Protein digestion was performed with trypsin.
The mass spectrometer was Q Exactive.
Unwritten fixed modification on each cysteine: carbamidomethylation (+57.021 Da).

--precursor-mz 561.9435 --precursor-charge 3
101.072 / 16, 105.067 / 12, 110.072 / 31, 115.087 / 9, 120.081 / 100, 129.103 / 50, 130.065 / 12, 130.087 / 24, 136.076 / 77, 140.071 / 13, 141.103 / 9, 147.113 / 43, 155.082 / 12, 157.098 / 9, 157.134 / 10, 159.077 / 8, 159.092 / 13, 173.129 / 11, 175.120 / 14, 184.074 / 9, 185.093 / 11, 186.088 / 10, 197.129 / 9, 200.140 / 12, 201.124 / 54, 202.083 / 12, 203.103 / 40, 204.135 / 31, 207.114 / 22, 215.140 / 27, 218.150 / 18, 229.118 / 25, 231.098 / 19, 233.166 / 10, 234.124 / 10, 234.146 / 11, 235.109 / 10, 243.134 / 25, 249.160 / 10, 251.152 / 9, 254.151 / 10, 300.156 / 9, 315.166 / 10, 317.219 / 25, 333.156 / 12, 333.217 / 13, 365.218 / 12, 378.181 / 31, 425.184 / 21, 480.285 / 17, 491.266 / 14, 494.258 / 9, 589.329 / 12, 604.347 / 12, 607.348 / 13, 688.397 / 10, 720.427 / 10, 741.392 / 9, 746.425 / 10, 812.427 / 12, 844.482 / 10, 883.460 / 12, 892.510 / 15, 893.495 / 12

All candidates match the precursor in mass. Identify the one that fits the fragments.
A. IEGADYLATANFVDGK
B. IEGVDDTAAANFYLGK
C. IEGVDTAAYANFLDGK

B. Matched b and y ions: 4 for A, 9 for B and 4 for C.

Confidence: 0.99
Identified fragments: 120.081 (F immonium), 129.103 (y1-H2O), 130.087 (y1-NH3), 136.076 (Y immonium), 147.113 (y1), 204.135 (y2), 215.140 (a2), 243.134 (b2), 300.156 (b3), 315.166 (int. TAAA), 317.219 (y3), 333.156 (int. ANF), 425.184 (int. NFY), 480.285 (y4), 741.392 (y6), 812.427 (y7), 883.460 (y8)